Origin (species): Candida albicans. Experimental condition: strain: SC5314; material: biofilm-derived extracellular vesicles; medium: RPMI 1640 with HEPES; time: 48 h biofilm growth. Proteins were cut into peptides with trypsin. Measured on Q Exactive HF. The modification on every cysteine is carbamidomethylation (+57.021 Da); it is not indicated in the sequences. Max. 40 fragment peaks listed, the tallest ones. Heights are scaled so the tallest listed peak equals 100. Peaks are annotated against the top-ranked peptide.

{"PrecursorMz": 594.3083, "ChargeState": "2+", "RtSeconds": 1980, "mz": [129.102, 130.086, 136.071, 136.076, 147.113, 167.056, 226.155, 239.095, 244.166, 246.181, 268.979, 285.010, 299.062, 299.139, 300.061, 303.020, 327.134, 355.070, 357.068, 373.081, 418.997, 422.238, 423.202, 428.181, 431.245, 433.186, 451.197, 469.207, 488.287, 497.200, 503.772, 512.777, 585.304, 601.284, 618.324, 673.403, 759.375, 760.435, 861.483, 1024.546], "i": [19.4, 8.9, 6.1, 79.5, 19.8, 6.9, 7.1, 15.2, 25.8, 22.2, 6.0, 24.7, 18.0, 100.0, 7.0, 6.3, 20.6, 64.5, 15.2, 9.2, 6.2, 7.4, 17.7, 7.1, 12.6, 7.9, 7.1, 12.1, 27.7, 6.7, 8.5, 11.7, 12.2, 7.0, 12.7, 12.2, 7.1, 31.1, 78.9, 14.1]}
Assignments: 129.102 = y1-H2O; 130.086 = y1-NH3; 136.076 = Imm-Y; 147.113 = y1; 226.155 = y2-H2O; 244.166 = y2; 299.139 = a2; 327.134 = b2; 422.238 = y8-H2O^2; 428.181 = b3; 431.245 = y8^2; 488.287 = y4; 497.200 = b4-H2O; 503.772 = y9-H2O^2; 512.777 = y9^2; 585.304 = parent-H2O^2; 673.403 = y6; 760.435 = y7; 861.483 = y8; 1024.546 = y9
Top candidate: YYTSGKPFPK - almost certain, 99%
Modifications: none
Chemical formula: C58H82N12O15
Monoisotopic mass: 1186.6023 Da
Precursor error: -0.2 ppm
Share of listed intensity explained: 65%
Bonds covered: 7 of 9
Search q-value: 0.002
Neutral mass: 1186.602 Da
Order not fixed by the main ion series: G5-K6, P7-F8